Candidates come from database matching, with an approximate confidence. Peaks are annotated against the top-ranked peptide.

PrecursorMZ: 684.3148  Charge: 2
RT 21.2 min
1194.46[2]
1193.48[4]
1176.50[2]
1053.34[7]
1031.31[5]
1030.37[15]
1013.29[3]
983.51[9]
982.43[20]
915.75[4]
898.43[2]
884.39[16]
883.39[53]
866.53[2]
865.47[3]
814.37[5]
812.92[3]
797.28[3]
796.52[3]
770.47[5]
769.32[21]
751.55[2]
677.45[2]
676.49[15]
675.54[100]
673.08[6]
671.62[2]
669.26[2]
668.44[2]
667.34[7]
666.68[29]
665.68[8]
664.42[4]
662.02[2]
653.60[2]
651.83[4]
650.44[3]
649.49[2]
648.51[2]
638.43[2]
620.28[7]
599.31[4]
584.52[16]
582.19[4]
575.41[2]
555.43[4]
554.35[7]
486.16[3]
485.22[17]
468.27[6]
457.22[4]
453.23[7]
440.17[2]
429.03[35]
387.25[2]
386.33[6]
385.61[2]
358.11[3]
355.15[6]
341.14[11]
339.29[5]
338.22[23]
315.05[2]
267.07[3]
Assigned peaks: y2 +YR at 338.22, y3 +D at 453.23, y4 +T at 554.35, y6 +SQ at 769.32, y7 +N at 883.39, y8 +V at 982.43, y10²⁺ +NA at 584.52, b5 at 485.22, b6 +N at 599.31, b8 +SQ at 814.37, b10 +TD at 1030.37, b11 +Y at 1193.48, b5-NH3 at 468.27, b6-NH3 at 582.19, b7-NH3 at 669.26, b8-NH3 at 797.28, b11-NH3 at 1176.50, a4 at 358.11, a5 at 457.22, precursor-H2O²⁺ at 675.54, b5 iso1 at 486.16, y6 iso1 at 770.47, y7 iso1 at 884.39, y8 iso1 at 983.51, b10 iso1 at 1031.31, b11 iso1 at 1194.46
Candidates: {"AENAVNSQTDYR": "99%"}
Mods: none | Formula: C55H86N18O23 | Monoisotopic mass: 1366.6113 Da | Precursor mass error: +2.7 ppm | Matched intensity: 64% | Backbone bonds with an ion: 8 of 11 | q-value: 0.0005 | Source protein: Single-stranded-DNA-specific exonuclease RecJ (SAMN02745229_03804, A0A1M6EX96) | Residues the ladder does not order: A1-E2, N3-A4, S7-Q8

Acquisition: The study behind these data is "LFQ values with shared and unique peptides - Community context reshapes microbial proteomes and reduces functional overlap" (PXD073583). Conditions of this sample: medium: YCFA medium. Proteins were proteolysed with trypsin. The technique used to fragment the peptides was CID. Fragment m/z values are accurate only to about 0.5.